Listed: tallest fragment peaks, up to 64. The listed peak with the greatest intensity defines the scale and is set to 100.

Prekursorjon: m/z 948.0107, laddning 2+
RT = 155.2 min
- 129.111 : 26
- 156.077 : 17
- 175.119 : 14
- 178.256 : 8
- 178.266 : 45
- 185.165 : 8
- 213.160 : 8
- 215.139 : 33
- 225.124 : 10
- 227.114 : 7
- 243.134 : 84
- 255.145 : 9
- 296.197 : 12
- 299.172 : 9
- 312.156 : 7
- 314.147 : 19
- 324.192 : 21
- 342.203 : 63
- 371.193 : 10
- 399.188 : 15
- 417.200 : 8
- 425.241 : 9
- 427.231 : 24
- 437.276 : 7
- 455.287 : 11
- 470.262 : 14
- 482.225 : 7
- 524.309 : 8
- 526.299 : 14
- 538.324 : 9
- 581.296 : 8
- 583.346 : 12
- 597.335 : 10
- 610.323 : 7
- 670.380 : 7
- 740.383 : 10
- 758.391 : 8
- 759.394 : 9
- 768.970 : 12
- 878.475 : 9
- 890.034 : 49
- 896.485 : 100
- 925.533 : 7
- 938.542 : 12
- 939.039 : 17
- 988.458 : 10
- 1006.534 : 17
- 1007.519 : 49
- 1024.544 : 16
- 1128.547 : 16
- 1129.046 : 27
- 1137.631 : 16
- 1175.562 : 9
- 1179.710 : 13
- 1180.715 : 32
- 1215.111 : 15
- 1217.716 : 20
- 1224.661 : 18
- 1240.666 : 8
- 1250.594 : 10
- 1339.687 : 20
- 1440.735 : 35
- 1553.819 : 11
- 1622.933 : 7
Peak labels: 156.077 = y1, 227.114 = y2, 314.147 = y3, 427.231 = y4, 526.299 = y5, 597.335 = y6, 896.485 = y9, 1024.544 = y10, 1137.631 = y11, 1224.661 = y12, 1339.687 = y13, 1440.735 = y14, 1553.819 = y15, 243.134 = b2, 342.203 = b3, 455.287 = b4, 758.391 = b7, 878.475 = y9-H2O, 1006.534 = y10-H2O, 1007.519 = y10-NH3, 225.124 = b2-H2O, 324.192 = b3-H2O, 437.276 = b4-H2O, 538.324 = b5-H2O, 740.383 = b7-H2O, 215.139 = a2, 185.165 = internal LV-CO, 213.160 = internal LV, 371.193 = internal PTTA, 417.200 = internal ITDS, 470.262 = internal PTTAV, 583.346 = internal PTTAVL
Peptide matches:
  ELVITDSIQPTTAVLSAH	high
Modified residues: none
Elemental formula: C83H139N21O29
Calculated monoisotopic mass: 1894.0048 Da
Precursor error: +1.1 ppm
Share of listed intensity explained: 60%
Bonds covered: 14 of 17
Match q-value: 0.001
Protein: Ribose-phosphate pyrophosphokinase (prsAch, Q2K5U6)
Organism: Rhizobium etli
Observed mass: 1894.007 Da
Specificity: one end was not made by the enzyme

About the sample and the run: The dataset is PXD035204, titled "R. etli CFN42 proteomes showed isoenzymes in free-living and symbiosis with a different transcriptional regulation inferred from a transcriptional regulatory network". The sample material stems from Rhizobium etli CFN 42. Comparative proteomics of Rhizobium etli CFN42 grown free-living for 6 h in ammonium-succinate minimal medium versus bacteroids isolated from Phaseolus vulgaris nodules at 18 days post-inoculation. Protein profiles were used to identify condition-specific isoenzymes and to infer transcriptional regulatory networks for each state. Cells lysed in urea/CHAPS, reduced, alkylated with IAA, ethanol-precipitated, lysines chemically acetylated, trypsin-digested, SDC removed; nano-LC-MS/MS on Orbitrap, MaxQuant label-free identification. The protease here was trypsin. Instrument: LTQ (fragmentation by HCD).